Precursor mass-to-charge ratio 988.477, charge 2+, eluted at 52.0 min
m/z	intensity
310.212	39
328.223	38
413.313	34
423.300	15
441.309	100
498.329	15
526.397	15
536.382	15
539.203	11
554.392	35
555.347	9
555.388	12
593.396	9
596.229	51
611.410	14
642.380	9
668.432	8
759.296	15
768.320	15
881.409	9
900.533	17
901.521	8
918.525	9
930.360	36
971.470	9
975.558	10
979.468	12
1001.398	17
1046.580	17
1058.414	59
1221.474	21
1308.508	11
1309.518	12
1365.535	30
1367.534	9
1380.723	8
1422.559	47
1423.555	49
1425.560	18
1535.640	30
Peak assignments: b3-H2O at 310.212, b3 at 328.223, a4 at 413.313, b4-H2O at 423.300, b4 at 441.309, a5 at 526.397, b5-H2O at 536.382, y4 at 539.203, b5 at 554.392, b6-H2O at 593.396, y5 at 596.229, b6 at 611.410, b7 at 668.432, y6 at 759.296, y15(2+) at 768.320, y17(2+) at 881.409, b9-H2O at 900.533, b9 at 918.525, y8 at 930.360, b10 at 975.558, precursor-H2O(2+) at 979.468, y9 at 1001.398, b11 at 1046.580, y10 at 1058.414, y11 at 1221.474, y12 at 1308.508, y12 M+1 at 1309.518, y13 at 1365.535, b14 at 1380.723, y14 at 1422.559, y14 M+1 at 1423.555, y15 at 1535.640
Candidate peptides:
1) ITLIIGGSYGAGNYGM(ox)C(cam)GR (99%)
Mods: oxidation on M16 and carbamidomethylation on C17
Formula: C84H134N24O27S2
Calculated monoisotopic mass: 1974.9292 Da
Share of listed intensity explained: 90%
From protein: Methylcrotonoyl-CoA carboxylase beta chain, mitochondrial (MCCC2, Q9HCC0)
Stretches of unproven order: I1-T2, G12-N13, M16-R19

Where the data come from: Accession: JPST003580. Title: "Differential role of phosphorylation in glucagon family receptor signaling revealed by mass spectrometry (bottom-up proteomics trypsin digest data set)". organism=Homo sapiens. The proteins underwent trypsin digestion.